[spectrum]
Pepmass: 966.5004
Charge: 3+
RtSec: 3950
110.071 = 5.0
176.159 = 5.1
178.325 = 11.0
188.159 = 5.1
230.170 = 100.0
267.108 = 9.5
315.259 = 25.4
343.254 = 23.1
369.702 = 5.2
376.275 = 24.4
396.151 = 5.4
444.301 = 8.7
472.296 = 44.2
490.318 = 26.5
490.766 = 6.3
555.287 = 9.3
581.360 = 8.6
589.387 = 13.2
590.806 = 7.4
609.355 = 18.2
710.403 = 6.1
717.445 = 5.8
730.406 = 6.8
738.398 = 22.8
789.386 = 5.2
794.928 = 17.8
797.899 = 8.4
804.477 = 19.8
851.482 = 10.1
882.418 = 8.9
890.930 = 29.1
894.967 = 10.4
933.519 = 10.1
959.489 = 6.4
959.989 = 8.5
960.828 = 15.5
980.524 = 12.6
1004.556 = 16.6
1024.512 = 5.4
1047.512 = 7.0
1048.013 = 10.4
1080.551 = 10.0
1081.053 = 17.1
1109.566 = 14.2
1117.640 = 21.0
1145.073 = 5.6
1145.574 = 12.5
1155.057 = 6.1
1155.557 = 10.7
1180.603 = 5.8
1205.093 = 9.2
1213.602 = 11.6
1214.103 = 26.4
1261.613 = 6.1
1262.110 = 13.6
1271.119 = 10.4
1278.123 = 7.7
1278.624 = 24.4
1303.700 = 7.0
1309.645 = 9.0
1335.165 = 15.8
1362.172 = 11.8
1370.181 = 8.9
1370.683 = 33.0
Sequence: (+229.16)-IQ(+0.98)HELEEAEERADIAESQVNK(+229.16)
Probability correct: 50%
Lower-ranked matches: (+229.16)-LQ(+0.98)HELEEAEERADIAESQVNK(+229.16), 50%
Leucine and isoleucine cannot be told apart here.
Observed mass: 2896.479 Da
Interpreted peaks (first sequence): 376.275 = y1 +K(+229.16), 490.318 = y2 +N, 589.387 = y3 +V, 717.445 = y4 +Q, 804.477 = y5 +S, 933.519 = y6 +E, 1004.556 = y7 +A, 1117.640 = y8 +I, 1303.700 = y10 +AD, 730.406 = y11²⁺ +R, 794.928 = y12²⁺ +E, 894.967 = y14²⁺ +AE, 959.489 = y15²⁺ +E, 1080.551 = y17²⁺ +LE, 1145.073 = y18²⁺ +E, 1213.602 = y19²⁺ +H, 1278.123 = y20²⁺ +Q(+0.98), 343.254 = b1 +(+229.16)-I, 472.296 = b2 +Q(+0.98), 609.355 = b3 +H, 738.398 = b4 +E, 369.702 = b4²⁺, 851.482 = b5 +L, 980.524 = b6 +E, 490.766 = b6²⁺, 1109.566 = b7 +E, 555.287 = b7²⁺, 1180.603 = b8 +A, 590.806 = b8²⁺, 1309.645 = b9 +E, 797.899 = b11²⁺ +ER, 890.930 = b13²⁺ +AD, 1047.512 = b16²⁺ +IAE, 1155.057 = b18²⁺ +SQ, 1261.613 = b20²⁺ +VN, 1205.093 = y19-NH3²⁺, 789.386 = b11-NH3²⁺, 882.418 = b13-NH3²⁺, 315.259 = a1, 444.301 = a2, 581.360 = a3, 710.403 = a4, 960.828 = parent-NH3³⁺, 267.108 = Q(+0.98)H internal, 396.151 = Q(+0.98)HE internal, 110.071 = Imm-H, 230.170 = intact tag, 959.989 = y15²⁺ M+1, 1048.013 = b16²⁺ M+1, 1081.053 = y17²⁺ M+1, 1145.574 = y18²⁺ M+1, 1155.557 = b18²⁺ M+1, 1214.103 = y19²⁺ M+1, 1262.110 = b20²⁺ M+1

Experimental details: The sample under study is from Mus musculus. The digestion used trypsin. The experiment used Orbitrap Fusion Lumos as its mass spectrometer.